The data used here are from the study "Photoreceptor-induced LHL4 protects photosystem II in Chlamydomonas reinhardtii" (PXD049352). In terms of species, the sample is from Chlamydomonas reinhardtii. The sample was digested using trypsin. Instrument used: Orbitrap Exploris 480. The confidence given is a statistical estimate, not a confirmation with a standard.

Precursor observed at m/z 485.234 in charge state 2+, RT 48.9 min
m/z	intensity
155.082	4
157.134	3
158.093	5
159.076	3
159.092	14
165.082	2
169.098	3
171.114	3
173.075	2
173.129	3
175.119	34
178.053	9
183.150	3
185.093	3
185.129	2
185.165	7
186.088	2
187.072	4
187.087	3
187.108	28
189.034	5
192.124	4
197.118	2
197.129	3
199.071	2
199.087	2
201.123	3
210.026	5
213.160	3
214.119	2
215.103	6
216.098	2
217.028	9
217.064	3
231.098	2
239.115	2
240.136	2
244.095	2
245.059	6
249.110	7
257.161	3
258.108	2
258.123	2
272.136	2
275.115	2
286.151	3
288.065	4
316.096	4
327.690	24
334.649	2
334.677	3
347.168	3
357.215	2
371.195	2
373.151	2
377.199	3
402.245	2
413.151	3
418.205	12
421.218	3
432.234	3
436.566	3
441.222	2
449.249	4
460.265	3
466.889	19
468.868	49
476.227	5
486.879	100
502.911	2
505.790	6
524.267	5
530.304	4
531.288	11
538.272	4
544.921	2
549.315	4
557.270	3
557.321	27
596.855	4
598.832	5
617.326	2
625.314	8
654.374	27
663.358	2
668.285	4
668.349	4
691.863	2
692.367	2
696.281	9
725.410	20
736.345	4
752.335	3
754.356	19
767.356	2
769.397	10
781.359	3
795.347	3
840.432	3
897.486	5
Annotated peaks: 175.119: y1; 460.265: y3; 557.321: y4; 654.374: y5; 327.690: y5^2+; 725.410: y6; 245.059: b2; 316.096: b3; 413.151: b4; 696.281: b6; 795.347: b7; 158.093: y1-NH3; 257.161: y2-NH3; 217.064: a2; 668.285: a6; 767.356: a7; 476.227: parent-H2O^2+; 159.092: imm W
Assignment: M(ox)D(-h2o)APPWVR
Assignment confidence: 0.90
Molecular formula: C44H64N12O11S
Share of listed intensity explained: 28%
Cleavages seen: 6 of 7
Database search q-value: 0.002
From protein: NADH:ubiquinone reductase (non-electrogenic) (CHLRE_05g232200v5, A0A2K3DS00)
Residues: 558-565
Species: Chlamydomonas reinhardtii
Observed mass: 968.453 Da